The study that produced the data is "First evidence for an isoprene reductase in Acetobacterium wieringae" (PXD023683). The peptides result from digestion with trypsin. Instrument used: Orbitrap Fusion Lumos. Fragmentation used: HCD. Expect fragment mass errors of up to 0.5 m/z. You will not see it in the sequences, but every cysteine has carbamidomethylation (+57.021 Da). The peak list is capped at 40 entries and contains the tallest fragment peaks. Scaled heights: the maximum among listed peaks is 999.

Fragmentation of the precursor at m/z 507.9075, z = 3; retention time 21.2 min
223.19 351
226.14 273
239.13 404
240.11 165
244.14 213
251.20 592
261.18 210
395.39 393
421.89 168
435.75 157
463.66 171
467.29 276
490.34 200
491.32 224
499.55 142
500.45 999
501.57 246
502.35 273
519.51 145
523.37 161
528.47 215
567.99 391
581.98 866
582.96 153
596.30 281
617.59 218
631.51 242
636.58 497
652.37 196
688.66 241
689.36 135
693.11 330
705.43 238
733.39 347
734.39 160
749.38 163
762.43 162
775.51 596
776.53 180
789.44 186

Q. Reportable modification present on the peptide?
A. No, none.

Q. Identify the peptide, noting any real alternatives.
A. HLTDEHHEYVNK 99%

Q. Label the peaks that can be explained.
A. 223.19 a2, 244.14 y2-NH3, 251.20 b2, 261.18 y2, 395.39 y6 2+, 435.75 b7 2+, 463.66 y7 2+, 467.29 b4, 491.32 b8-H2O 2+, 500.45 b8 2+, 523.37 y4, 528.47 y8 2+, 581.98 b9 2+, 596.30 b5, 631.51 b10 2+, 636.58 y10 2+, 652.37 y5, 688.66 b11 2+, 693.11 y11 2+, 733.39 b6, 734.39 b6 13C, 789.44 y6

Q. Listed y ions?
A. y2, y4, y5, y6, y7, y8, y10 and y11.